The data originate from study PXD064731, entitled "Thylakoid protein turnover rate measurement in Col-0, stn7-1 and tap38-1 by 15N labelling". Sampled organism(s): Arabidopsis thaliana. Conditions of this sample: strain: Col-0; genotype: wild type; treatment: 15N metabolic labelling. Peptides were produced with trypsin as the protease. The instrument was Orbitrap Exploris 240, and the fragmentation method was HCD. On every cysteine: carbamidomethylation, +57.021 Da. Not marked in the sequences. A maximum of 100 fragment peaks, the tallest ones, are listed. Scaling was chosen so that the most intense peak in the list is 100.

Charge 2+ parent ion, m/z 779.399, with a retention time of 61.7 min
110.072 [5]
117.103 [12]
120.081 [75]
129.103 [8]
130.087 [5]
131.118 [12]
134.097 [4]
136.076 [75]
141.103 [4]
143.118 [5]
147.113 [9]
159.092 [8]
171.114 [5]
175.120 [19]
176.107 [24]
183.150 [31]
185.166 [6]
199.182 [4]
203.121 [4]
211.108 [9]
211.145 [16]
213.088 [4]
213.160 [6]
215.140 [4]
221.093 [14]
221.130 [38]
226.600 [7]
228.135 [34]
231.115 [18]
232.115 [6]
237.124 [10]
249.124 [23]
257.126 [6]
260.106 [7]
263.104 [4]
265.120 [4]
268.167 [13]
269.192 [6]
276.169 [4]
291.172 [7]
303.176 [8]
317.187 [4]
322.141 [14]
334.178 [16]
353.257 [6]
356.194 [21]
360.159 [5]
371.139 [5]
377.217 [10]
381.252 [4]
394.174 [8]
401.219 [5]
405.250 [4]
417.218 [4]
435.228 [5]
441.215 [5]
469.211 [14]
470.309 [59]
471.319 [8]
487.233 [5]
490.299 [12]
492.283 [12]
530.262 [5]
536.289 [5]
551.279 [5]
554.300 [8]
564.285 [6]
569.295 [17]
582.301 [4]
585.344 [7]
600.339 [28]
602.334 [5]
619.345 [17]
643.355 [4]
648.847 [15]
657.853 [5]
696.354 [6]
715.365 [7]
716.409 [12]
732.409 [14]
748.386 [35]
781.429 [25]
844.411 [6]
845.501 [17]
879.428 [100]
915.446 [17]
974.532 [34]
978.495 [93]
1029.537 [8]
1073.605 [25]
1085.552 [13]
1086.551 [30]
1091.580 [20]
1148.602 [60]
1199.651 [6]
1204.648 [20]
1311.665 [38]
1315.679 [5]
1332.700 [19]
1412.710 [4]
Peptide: FDPLGLAEDPENLK - 90%
PTMs: none | Explained intensity: 12% | Protein: Chlorophyll a-b binding protein 4, chloroplastic (LHCA4, P27521) | Taxon: Arabidopsis thaliana | Peptide ends: one end was not made by the enzyme | Order not shown by the fragments: F1-D2, P10-L13
Fragment matches:
| m/z | ion |
|---|---|
| 120.081 | Imm-F |
| 129.103 | y1-H2O+ |
| 130.087 | y1-NH3+ |
| 147.113 | y1+ |
| 263.104 | b2+ |
| 360.159 | b3+ |
| 530.262 | b5+ |
| 600.339 | y5+ |
| 643.355 | b6+ |
| 715.365 | y6+ |
| 844.411 | y7+ |
| 915.446 | y8+ |
| 1085.552 | y10+ |